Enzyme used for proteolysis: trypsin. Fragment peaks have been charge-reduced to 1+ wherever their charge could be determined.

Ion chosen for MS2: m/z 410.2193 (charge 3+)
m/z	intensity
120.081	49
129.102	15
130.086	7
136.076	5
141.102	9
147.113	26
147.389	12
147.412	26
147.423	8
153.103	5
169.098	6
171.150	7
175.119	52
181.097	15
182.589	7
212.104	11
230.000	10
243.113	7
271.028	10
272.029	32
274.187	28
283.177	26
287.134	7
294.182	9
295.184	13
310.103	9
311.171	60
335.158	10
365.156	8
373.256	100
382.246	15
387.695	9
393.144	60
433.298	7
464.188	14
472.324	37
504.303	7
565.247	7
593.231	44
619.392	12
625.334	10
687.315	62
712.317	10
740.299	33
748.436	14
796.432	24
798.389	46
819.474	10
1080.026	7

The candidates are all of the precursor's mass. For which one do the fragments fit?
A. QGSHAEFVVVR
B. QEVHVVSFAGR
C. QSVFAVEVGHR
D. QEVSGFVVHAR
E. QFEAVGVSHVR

Which one? A, QGSHAEFVVVR.

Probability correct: 0.99
Assignments: y3 373.256, y1 175.119, F immonium 120.081, b6-NH3 593.231, y4 472.324, b7-NH3 740.299, y2 274.187, b5-NH3 464.188, y6 748.436, y5 619.392, y7 819.474